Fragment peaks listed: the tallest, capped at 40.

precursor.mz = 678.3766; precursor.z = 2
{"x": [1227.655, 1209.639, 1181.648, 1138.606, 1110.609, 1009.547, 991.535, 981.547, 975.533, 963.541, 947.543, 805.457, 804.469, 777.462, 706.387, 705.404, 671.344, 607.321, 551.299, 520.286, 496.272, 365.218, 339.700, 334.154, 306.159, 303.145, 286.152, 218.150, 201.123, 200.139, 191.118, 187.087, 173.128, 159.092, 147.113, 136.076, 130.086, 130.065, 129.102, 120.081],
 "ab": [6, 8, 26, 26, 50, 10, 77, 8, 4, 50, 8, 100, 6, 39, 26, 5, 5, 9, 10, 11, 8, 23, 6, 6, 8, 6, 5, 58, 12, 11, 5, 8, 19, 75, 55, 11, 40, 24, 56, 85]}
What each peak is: 805.457 = b7, 120.081 = imm F, 991.535 = b8, 159.092 = imm W, 218.150 = y2, 129.102 = y1-18, 147.113 = y1, 963.541 = a8, 1110.609 = a9, 130.086 = y1-17, 777.462 = a7, 1138.606 = b9, 1181.648 = a10, 706.387 = b6, 365.218 = y3, 173.128 = a2, 201.123 = b2, 136.076 = imm Y, 200.139 = y2-18, 520.286 = b4, 551.299 = y4, 607.321 = b5, 1209.639 = b10, 306.159 = internal WF-28, 496.272 = b8(2+), 334.154 = internal WF, 286.152 = internal VW, 975.533 = y8-17
Ranking: {"SLYRSVVWFAK": 0.99}
Monoisotopic mass: 1354.7398 Da
Intensity explained: 90%
Observed mass: 1354.739 Da
Order not shown by the fragments: S1-L2, Y3-R4

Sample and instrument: Experimental condition: run type: standard. How were the ions fragmented? By HCD. Source: synthetic peptides.